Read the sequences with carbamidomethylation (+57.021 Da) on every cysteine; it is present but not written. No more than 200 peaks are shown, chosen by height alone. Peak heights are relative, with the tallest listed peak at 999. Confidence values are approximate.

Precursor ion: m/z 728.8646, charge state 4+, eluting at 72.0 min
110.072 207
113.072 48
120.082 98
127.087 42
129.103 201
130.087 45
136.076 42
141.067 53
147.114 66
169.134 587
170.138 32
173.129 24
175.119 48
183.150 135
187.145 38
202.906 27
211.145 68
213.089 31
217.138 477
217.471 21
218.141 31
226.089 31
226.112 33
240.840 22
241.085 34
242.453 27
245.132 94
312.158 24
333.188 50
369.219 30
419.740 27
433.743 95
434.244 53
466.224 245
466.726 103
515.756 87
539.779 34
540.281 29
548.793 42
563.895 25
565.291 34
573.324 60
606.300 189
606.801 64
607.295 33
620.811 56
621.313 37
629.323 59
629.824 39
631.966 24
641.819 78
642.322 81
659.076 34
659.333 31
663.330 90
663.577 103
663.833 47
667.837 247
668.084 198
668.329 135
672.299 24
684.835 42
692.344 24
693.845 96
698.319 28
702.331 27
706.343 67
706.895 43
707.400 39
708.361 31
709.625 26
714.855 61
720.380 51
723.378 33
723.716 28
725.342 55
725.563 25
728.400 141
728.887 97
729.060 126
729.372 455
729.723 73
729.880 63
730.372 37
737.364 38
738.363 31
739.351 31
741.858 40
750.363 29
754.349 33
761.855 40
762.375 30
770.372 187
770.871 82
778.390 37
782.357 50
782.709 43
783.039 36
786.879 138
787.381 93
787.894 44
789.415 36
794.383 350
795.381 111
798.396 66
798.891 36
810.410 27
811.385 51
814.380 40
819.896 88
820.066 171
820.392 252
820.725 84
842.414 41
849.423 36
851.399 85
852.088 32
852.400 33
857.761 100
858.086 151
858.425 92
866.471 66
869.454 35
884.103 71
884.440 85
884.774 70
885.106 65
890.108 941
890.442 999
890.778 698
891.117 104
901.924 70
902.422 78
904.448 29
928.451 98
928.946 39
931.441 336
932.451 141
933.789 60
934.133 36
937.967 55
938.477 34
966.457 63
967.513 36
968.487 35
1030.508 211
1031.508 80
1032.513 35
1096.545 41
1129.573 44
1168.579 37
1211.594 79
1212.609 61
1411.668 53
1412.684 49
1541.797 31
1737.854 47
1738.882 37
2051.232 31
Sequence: LMPLLRQEETEDAEQVVHGGAFEGTR, confident
Formula: C124H198N36O43S
Calculated monoisotopic mass: 2911.4134 Da
Explained intensity: 52%
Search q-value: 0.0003
From protein: EH domain-containing protein 2 (EHD2, A0ABM5ETG0)
Protein positions: 391-416
Measured neutral mass: 2911.429 Da
Annotated peaks:
110.072 immonium H
120.082 immonium F
175.119 y1+
183.150 internal PL-CO
211.145 internal PL
217.138 a2+
218.141 a2+ isotope
245.132 b2+
333.188 y3+
466.224 y9++
466.726 y9++ isotope
515.756 y10++
565.291 y11++
620.811 y12-NH3++
621.313 y12-NH3++ isotope
629.323 y12++
629.824 y12++ isotope
667.837 y24++++
668.084 y24++++ isotope
668.329 y24++++ 2nd isotope
684.835 y13-H2O++
693.845 y13++
737.364 y7+
738.363 y7+ isotope
782.357 y21+++
786.879 y15++
787.381 y15++ isotope
794.383 y8+
795.381 y8+ isotope
819.896 b14-NH3++
820.066 y22+++
851.399 y16++
857.761 y23+++
890.108 y24+++
890.442 y24+++ isotope
890.778 y24+++ 2nd isotope
891.117 y24+++ 3rd isotope
901.924 y17++
902.422 y17++ isotope
931.441 y9+
932.451 y9+ isotope
933.789 y25+++
966.457 y18++
1030.508 y10+
1031.508 y10+ isotope
1032.513 y10+ 2nd isotope
1129.573 y11+

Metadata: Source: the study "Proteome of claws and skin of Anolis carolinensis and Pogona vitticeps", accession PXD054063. The study's record names Anolis carolinensis and Pogona vitticeps. Experimental condition: material: back skin. The digestion used trypsin. The instrument was Orbitrap Exploris 480, and the fragmentation method was HCD.